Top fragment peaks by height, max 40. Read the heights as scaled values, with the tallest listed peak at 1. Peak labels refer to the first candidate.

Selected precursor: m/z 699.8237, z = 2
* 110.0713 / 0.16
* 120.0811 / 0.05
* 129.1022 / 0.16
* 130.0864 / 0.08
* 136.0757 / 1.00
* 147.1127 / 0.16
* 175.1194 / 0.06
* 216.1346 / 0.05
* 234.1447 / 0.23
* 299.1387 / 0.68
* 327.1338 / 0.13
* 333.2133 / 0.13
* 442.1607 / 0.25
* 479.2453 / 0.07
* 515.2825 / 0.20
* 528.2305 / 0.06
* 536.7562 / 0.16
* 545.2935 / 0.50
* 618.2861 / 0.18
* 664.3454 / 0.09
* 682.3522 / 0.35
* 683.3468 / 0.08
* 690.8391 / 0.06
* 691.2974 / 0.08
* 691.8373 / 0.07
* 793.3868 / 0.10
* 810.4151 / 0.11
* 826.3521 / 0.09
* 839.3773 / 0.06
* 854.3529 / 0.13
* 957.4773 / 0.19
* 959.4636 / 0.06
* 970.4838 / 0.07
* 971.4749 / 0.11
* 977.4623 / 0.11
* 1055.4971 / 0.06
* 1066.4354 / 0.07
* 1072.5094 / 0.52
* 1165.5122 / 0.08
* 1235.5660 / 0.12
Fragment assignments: 147.11 y1, 234.14 y2, 333.21 y3, 545.29 y5, 682.35 y6, 810.42 y7, 957.48 y8, 479.25 y8^2, 1072.51 y9, 536.76 y9^2, 1235.57 y10, 618.29 y10^2, 327.13 b2, 442.16 b3, 854.35 b6, 1066.44 b8, 129.10 y1-18, 130.09 y1-17, 216.13 y2-18, 664.35 y6-18, 793.39 y7-17, 299.14 a2, 826.35 a6, 110.07 imm H, 120.08 imm F, 136.08 imm Y
Putative IDs:
- YYDFQHPDVSK - secure
Modifications: none; Calculated monoisotopic mass: 1397.6252 Da; Mass error: +5.5 ppm; Matched intensity: 83%; Bonds covered: 9 of 10; Precursor neutral mass: 1397.633 Da; Stretches of unproven order: P7-D8

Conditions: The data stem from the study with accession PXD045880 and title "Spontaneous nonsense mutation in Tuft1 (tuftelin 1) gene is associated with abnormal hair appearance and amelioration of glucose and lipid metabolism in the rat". The sample derives from Rattus norvegicus. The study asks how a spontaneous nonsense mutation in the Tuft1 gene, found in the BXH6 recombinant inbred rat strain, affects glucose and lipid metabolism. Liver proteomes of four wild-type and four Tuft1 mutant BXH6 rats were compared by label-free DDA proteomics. Recorded for this sample: strain: BXH6 recombinant inbred; material: liver; genotype: wild type. Digestion was done with trypsin. The fragmentation method was HCD, and the measurements were made on Orbitrap Exploris 480.